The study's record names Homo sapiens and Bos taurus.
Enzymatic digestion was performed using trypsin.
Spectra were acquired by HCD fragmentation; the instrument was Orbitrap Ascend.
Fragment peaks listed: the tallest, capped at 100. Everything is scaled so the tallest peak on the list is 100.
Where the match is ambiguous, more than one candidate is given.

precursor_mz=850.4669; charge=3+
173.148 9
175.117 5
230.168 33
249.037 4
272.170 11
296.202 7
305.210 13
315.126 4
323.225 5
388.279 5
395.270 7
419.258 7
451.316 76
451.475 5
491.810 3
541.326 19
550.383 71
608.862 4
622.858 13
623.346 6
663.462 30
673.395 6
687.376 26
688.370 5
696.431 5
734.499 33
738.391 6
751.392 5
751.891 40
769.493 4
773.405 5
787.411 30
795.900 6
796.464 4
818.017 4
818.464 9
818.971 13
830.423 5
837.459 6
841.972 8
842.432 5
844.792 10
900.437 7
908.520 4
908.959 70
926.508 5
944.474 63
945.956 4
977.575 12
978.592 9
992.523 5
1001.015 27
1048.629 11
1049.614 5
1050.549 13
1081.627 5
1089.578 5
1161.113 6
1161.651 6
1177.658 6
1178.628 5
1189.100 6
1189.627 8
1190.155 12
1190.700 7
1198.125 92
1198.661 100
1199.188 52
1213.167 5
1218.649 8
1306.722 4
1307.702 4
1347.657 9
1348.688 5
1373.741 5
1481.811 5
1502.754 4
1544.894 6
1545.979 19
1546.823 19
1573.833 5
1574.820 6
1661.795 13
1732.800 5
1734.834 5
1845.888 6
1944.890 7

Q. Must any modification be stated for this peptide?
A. Yes. Modification list: a TMTpro tag on the N-terminus, a TMTpro tag on K2 and a TMTpro tag on K14.

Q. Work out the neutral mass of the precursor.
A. The m/z less the proton mass (1.00728), all multiplied by 3, is 2548.379 Da.

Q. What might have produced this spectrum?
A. [TMTpro]-NK[TMTpro]TEYEEAQNAIVK[TMTpro]
Assignment confidence: 0.90

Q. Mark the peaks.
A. 305.210 whole tag, 419.258 b1, 451.316 y1, 541.326 b4++, 550.383 y2, 622.858 b5++, 663.462 y3, 687.376 b6++, 734.499 y4, 751.891 b7++, 787.411 b8++, 842.432 b9-H2O++, 844.792 parent-NH3+++, 1081.627 b4, 1373.741 b6, 1573.833 b8

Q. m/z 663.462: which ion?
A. The ion at m/z 663.462 is y3, corresponding to the last 3 residues (IVK), charge 1+.

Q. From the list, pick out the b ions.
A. b1, b4, b5, b6, b7 and b8.

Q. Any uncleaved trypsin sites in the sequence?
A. missed=1; after K2.